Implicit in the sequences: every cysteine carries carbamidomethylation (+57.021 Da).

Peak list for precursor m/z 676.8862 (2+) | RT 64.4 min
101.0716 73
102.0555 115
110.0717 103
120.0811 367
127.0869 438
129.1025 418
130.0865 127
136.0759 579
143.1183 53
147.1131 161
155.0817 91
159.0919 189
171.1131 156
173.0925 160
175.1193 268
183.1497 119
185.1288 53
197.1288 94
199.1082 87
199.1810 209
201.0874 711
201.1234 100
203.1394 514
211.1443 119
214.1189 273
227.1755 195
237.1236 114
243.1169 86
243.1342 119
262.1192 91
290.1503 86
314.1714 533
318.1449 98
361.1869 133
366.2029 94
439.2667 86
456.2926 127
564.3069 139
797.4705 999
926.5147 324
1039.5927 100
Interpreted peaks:
| m/z | ion |
|---|---|
| 175.1193 | y(1) +R |
| 456.2926 | y(4) +PAI |
| 797.4705 | y(7) +PLM |
| 926.5147 | y(8) +E |
| 1039.5927 | y(9) +L |
| 201.0874 | b(2) +AE |
| 314.1714 | b(3) +L |
| 439.2667 | y(4)-NH3 |
| 173.0925 | a(2) |
| 102.0555 | Imm-E |
Sequence: AELLEPLMPAIR (0.99)
Explained intensity: 38%; Bonds covered: 6 of 11; From protein: Coatomer subunit beta (COPB1, F6YZP7); Protein's organism: Equus caballus

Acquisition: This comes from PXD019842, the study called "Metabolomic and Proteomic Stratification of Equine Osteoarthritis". The specimen is from Equus caballus. Sample conditions: material: synovial fluid; extract: ProteoMiner depleted. The proteins underwent trypsin digestion. Mass spectrometer: Q Exactive.